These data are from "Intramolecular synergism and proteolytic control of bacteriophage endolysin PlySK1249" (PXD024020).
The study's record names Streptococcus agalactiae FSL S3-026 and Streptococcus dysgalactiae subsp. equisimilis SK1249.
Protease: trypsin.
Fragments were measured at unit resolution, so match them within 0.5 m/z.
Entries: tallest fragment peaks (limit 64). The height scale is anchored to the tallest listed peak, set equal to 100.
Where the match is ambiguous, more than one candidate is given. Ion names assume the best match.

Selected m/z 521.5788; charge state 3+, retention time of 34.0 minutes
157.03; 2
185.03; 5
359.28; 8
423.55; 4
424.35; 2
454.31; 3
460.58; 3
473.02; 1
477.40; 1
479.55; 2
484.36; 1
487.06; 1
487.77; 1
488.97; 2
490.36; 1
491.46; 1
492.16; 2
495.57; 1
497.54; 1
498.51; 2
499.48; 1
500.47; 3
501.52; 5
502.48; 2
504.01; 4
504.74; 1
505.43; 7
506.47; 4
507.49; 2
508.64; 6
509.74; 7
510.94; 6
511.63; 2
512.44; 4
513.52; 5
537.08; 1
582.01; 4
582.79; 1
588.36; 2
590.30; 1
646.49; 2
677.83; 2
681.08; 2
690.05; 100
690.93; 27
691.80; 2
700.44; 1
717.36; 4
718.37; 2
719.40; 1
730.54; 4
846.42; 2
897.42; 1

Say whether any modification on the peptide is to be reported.
Modifications to report: none.

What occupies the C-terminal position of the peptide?
The residue is aspartate (D).

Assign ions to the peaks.
y7 717.36, y7(2+) 359.28, y9(2+) 488.97, y11(2+) 582.01, y13(2+) 690.05, b2 185.03, b8 846.42

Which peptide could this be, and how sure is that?
AISEDAMKPAESAKD (fairly confident)

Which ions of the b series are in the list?
b2 and b8.

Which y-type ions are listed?
y7, y9, y11 and y13.